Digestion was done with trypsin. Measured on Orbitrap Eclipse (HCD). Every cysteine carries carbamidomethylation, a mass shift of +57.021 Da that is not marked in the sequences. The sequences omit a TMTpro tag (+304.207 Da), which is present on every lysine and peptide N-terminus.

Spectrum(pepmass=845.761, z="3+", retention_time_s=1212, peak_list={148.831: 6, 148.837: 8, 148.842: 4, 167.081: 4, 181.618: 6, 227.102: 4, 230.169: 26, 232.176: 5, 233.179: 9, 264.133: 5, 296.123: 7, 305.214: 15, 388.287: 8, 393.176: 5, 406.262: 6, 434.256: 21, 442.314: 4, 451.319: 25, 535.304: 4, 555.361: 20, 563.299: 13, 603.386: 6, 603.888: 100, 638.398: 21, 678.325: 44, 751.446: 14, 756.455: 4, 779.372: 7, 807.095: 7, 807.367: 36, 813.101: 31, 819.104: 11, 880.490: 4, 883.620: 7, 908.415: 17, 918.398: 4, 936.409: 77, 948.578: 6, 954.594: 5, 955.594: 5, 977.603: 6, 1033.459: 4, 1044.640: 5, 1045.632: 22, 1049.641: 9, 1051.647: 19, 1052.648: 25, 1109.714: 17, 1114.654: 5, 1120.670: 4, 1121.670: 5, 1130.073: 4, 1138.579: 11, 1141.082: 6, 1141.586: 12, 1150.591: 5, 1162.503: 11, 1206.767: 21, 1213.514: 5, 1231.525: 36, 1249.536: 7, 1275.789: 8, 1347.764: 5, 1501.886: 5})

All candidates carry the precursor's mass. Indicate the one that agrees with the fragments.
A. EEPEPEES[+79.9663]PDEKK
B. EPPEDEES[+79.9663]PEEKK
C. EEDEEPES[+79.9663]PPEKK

Option C: EEDEEPES[+79.9663]PPEKK. Series b and y, matched ions: 5 for A, 4 for B and 14 for C.

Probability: 0.99
Annotation:
int EP 227.102
whole tag 305.214
a1 406.262
b1 434.256
y2++ 442.314
y1 451.319
a2 535.304
y4++ 555.361
b2 563.299
y5++ 603.888
y6-H3PO4++ 638.398
b3 678.325
y8-H3PO4++ 751.446
int PPEK 756.455
a4 779.372
b4 807.367
parent-H3PO4+++ 813.101
y10-H3PO4++ 880.490
y2 883.620
a5 908.415
b5-H2O 918.398
b5 936.409
b6 1033.459
y4 1109.714
b7 1162.503
y5 1206.767
b8-H3PO4 1231.525
y6-H3PO4 1275.789
y8-H3PO4 1501.886